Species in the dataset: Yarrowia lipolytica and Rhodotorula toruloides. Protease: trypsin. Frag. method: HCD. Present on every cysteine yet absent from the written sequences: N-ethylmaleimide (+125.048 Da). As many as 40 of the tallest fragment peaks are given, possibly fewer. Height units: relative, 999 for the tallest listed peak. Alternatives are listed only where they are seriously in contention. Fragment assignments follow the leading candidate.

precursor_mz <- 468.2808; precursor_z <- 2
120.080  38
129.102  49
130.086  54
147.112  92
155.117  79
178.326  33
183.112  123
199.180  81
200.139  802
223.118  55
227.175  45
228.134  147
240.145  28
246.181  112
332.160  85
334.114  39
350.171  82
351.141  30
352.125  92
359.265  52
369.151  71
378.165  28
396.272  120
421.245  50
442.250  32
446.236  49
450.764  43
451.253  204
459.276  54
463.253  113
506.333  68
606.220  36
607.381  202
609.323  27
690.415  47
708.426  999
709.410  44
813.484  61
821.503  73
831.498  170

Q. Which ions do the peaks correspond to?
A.
| m/z | ion |
|---|---|
| 147.112 | y1 +K |
| 246.181 | y2 +V |
| 359.265 | y3 +I |
| 506.333 | y4 +F |
| 607.381 | y5 +T |
| 708.426 | y6 +T |
| 228.134 | b2 +NL |
| 129.102 | y1-18 |
| 130.086 | y1-17 |
| 690.415 | y6-18 |
| 200.139 | a2 |
| 459.276 | parent-18^2 |
| 332.160 | TTF-18 internal |
| 350.171 | TTF internal |
| 463.253 | LTTF internal |
| 120.080 | Imm-F |

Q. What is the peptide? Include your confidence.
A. NLTTFIVK, almost certain

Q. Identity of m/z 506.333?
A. The peak at m/z 506.333 belongs to y4, i.e. the last 4 residues (FIVK), charge 1+.

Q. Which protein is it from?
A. SCP160 protein (Rt10032_c04g2043, A0A511KDK6, Rhodotorula toruloides), residues 203 to 210; number of other genes with the same peptide: 3.

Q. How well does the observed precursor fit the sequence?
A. The calculated m/z comes out at 468.2817, for an error of -1.8 ppm.

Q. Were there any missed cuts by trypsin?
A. None present.